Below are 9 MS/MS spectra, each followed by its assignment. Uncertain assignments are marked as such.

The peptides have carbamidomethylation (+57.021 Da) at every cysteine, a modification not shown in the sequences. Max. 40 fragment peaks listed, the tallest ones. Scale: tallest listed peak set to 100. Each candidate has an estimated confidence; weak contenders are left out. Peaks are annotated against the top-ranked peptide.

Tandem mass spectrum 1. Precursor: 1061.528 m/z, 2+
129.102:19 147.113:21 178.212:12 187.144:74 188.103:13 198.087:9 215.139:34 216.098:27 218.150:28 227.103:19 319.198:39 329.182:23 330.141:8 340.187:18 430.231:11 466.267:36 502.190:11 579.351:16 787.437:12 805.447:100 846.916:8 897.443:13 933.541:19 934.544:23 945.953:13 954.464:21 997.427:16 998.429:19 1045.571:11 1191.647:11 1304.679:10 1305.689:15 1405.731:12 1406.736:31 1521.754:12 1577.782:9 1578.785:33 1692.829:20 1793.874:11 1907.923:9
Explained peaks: 805.447 is y7, 187.144 is a2, 319.198 is y3, 466.267 is y4, 215.139 is b2, 1578.785 is y14, 1406.736 is y12, 218.150 is y2, 216.098 is int(NT), 329.182 is b3, 934.544 is y8 M+1, 147.113 is y1, 954.464 is y17++, 1692.829 is y15, 933.541 is y8, 129.102 is y1-H2O, 227.103 is int(PE), 340.187 is int(PEI), 579.351 is y5, 1305.689 is y11, 188.103 is int(NT-CO), 945.953 is y17-NH3++, 897.443 is y16++, 787.437 is y7-H2O, 1521.754 is y13, 1045.571 is y9-NH3, 1191.647 is y10, 1793.874 is y16, 430.231 is b4, 1907.923 is y17, 198.087 is int(NT-H2O), 846.916 is y15++, 330.141 is int(NTN)
Top candidate: TINTNGDTNEQ(deam)KPEIFTAK (uncertain, 45%); alternatively TINTN(deam)GDTNEQKPEIFTAK (outside chance, 25%); alternatively TINTNGDTN(deam)EQKPEIFTAK (outside chance, 20%)
Measured neutral mass: 2121.041 Da

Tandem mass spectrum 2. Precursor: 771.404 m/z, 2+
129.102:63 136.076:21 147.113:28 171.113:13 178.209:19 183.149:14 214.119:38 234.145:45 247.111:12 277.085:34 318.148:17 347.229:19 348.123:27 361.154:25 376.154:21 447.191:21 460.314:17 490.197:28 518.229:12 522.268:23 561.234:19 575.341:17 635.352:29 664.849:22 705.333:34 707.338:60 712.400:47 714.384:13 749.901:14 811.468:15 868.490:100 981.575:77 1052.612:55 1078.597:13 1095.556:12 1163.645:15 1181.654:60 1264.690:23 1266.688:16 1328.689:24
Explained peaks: 868.490 is y8, 981.575 is y9, 129.102 is y1-H2O, 1181.654 is y11, 1052.612 is y10, 712.400 is y6, 234.145 is y2, 277.085 is int(M(ox)E), 147.113 is y1, 348.123 is int(M(ox)EA), 1328.689 is y12, 1264.690 is y12-CH4SO, 664.849 is y12++, 376.154 is int(VM(ox)E), 447.191 is int(VM(ox)EA), 347.229 is y3, 460.314 is y4, 575.341 is y5, 1163.645 is y11-H2O, 811.468 is y7, 171.113 is int(LG), 714.384 is y13++, 247.111 is int(VM(ox))
Top candidate: (ac)-AVM(ox)EALGVHDILSK with an M+1 precursor (probable, 90%)
Modified residues: acetylation on the N-terminus and oxidation on M3 | Measured neutral mass: 1540.793 Da (M+1 peak)

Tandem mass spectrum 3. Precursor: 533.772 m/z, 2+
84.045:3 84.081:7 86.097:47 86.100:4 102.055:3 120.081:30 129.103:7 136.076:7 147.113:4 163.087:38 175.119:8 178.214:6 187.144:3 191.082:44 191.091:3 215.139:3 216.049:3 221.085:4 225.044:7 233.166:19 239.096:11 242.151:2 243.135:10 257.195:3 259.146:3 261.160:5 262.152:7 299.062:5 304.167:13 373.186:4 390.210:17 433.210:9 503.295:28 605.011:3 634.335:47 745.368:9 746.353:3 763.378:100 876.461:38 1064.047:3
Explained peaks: 763.378 is y6, 86.097 is Imm-L/I, 634.335 is y5, 876.461 is y7, 120.081 is Imm-F, 503.295 is y4, 390.210 is y3, 243.135 is int(IE), 745.368 is y6-H2O, 175.119 is y1, 262.152 is y2, 373.186 is y3-NH3, 84.045 is Imm-E-H2O, 215.139 is int(IE-CO), 102.055 is Imm-E, 746.353 is y6-NH3, 242.151 is int(IQ)
Top candidate: (ac)-FIEMIQSR with an M+1 precursor (probable, 90%)
Modified residues: acetylation on the N-terminus | Measured neutral mass: 1065.529 Da (M+1 peak)

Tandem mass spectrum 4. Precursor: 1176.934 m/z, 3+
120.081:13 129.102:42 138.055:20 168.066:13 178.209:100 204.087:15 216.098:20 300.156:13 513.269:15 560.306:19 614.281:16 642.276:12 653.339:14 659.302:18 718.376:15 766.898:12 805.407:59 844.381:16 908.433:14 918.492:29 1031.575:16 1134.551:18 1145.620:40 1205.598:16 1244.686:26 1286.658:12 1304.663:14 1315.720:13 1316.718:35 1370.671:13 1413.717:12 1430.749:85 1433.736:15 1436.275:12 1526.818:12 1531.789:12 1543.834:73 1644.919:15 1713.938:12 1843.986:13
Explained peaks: no assignments
Top candidate: unassigned
Measured neutral mass: 3527.780 Da

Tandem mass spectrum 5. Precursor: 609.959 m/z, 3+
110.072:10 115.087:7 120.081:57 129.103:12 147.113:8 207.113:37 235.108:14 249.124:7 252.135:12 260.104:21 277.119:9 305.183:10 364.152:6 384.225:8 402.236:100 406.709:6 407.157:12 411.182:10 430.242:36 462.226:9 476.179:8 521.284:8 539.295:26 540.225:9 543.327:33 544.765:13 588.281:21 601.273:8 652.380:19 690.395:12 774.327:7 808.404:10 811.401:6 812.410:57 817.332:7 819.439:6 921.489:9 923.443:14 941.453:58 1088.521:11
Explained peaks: no assignments
Top candidate: no peptide assigned
Measured neutral mass: 1826.855 Da

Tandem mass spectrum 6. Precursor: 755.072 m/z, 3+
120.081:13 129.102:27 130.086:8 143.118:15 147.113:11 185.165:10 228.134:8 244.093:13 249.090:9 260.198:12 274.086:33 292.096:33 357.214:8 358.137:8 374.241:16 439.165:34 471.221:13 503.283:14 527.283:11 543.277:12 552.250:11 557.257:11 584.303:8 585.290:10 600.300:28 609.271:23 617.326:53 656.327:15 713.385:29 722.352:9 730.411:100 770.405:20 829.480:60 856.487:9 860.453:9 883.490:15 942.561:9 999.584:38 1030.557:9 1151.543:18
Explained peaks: 730.411 is y6, 829.480 is y7, 617.326 is y5, 999.584 is y9, 713.385 is y6-NH3, 600.300 is y5-NH3, 129.102 is y1-H2O, 374.241 is y3, 503.283 is y4, 120.081 is Imm-F, 244.093 is int(NE), 471.221 is int(LNEN), 260.198 is y2, 147.113 is y1, 856.487 is y16++, 942.561 is y8, 130.086 is y1-NH3, 357.214 is y3-NH3, 228.134 is int(LN), 358.137 is int(NEN)
Top candidate: (ac)-TM(ox)FLGLKEDGLGLVLNENLK with an M+1 precursor (secure, 99%)
Modified residues: acetylation on the N-terminus and oxidation on M2 | Measured neutral mass: 2262.194 Da (M+1 peak)

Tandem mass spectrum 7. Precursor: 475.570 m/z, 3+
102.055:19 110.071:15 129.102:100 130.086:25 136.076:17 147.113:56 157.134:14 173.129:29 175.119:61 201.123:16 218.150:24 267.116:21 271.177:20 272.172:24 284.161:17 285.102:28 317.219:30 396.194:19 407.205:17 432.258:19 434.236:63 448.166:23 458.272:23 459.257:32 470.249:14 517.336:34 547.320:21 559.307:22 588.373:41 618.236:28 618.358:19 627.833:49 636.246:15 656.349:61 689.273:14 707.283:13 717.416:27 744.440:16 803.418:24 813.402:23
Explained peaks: 129.102 is y1-H2O, 147.113 is y1, 588.373 is y6, 517.336 is y5, 317.219 is y3, 285.102 is b2, 618.236 is b5-H2O, 717.416 is y7, 130.086 is y1-NH3, 218.150 is y2, 448.166 is b3, 102.055 is Imm-E, 136.076 is Imm-Y, 201.123 is y2-NH3, 110.071 is Imm-H, 636.246 is b5, 689.273 is b6-H2O, 707.283 is b6
Top candidate: M(ox)HYTSAEASIVAK with an M+1 precursor (secure, 99%)
Modified residues: oxidation on M1 | Measured neutral mass: 1423.688 Da (M+1 peak)

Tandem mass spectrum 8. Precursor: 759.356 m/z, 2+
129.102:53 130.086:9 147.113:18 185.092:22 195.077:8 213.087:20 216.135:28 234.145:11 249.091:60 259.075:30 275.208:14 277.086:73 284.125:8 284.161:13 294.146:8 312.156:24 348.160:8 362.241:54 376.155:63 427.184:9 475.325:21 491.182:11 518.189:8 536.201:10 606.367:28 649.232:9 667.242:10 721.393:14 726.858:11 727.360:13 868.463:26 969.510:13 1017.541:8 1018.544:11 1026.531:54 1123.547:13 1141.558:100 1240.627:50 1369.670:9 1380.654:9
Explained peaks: 1141.558 is y10, 277.086 is b2, 376.155 is b3, 249.091 is a2, 1026.531 is y9, 362.241 is y3, 129.102 is y1-H2O, 1240.627 is y11, 259.075 is b2-H2O, 606.367 is y5, 216.135 is int(SK), 868.463 is y7, 312.156 is b3-CH4SO, 475.325 is y4, 213.087 is b2-CH4SO, 147.113 is y1, 275.208 is y2, 721.393 is y6, 727.360 is prec-CH4SO++ M+1, 1123.547 is y10-H2O, 969.510 is y8, 726.858 is prec-CH4SO++, 491.182 is b4, 427.184 is b4-CH4SO, 1369.670 is y12, 130.086 is y1-NH3, 348.160 is a3
Top candidate: M(ox)EVDGTFDMISKK with an M+1 precursor (secure, 99%)
Modified residues: oxidation on M1 | Measured neutral mass: 1516.697 Da (M+1 peak)

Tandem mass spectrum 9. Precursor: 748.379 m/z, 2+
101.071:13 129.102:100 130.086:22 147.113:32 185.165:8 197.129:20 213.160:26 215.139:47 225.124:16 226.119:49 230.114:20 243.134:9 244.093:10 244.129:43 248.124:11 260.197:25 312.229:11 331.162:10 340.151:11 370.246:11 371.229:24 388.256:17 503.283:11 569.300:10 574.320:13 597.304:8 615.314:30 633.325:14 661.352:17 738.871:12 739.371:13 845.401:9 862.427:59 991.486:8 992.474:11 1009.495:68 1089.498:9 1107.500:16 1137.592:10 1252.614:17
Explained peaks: 129.102 is y1-H2O, 1009.495 is y9, 862.427 is y8, 215.139 is a2, 244.129 is int(DK), 147.113 is y1, 615.314 is b5-H2O, 260.197 is y2, 371.229 is y3-NH3, 130.086 is y1-NH3, 661.352 is y6, 1252.614 is y11, 388.256 is y3, 225.124 is b2-H2O, 1107.500 is b10, 633.325 is b5, 101.071 is Imm-Q, 739.371 is prec-H2O++ M+1, 574.320 is y5, 738.871 is prec-H2O++, 992.474 is b9, 340.151 is b3-H2O, 503.283 is y4, 370.246 is y3-H2O, 1137.592 is y10, 569.300 is y10++, 244.093 is int(N(deam)Q), 243.134 is b2, 845.401 is y8-NH3, 991.486 is y9-H2O
Top candidate: ELDKFNSSAN(deam)QLK with an M+1 precursor (secure, 99%)
Modified residues: deamidation on N10 | Measured neutral mass: 1494.743 Da (M+1 peak)

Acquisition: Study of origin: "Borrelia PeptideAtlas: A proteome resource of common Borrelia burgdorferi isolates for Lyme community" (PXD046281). organism=Borreliella burgdorferi. Proteome resource for common Borrelia burgdorferi isolates, built from total proteome, secretome and membrane proteome datasets of laboratory and infective isolates grown under different conditions. These runs cover B31 in stationary phase, surface-biotinylated membrane proteome of B31-5A4, and a high pH fractionated total proteome of B31-5A4.